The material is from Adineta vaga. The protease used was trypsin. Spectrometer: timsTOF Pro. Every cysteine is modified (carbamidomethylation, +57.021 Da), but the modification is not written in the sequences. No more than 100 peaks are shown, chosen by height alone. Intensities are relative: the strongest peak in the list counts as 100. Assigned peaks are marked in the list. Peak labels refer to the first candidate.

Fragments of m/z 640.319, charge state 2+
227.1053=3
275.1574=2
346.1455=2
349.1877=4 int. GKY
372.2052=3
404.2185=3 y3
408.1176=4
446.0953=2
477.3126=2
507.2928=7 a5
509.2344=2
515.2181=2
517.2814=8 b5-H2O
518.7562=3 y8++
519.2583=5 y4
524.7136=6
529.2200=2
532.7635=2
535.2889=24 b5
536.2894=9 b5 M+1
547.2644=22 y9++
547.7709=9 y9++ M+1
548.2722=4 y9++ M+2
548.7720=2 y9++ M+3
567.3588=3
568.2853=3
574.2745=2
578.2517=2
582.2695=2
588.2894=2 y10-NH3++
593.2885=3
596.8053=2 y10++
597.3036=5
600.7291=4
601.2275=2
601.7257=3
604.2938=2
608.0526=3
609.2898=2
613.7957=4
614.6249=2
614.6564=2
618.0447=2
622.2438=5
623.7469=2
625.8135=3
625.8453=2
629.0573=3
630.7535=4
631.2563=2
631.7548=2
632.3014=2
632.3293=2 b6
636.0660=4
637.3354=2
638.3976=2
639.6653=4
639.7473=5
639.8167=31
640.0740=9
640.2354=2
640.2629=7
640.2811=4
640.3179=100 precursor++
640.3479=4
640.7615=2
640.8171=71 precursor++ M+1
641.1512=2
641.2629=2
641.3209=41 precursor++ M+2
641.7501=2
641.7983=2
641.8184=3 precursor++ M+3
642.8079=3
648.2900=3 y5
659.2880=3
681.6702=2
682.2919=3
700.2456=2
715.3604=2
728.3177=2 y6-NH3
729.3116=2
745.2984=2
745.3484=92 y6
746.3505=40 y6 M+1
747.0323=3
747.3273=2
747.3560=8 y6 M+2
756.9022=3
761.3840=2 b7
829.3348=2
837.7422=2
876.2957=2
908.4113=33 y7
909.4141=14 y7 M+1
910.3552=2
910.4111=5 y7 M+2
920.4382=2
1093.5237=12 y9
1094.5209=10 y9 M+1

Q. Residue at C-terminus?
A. R = arginine.

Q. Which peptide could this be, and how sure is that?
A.
* SVGKYPEDQTR | 0.99

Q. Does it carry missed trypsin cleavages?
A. Missed after K4; count 1.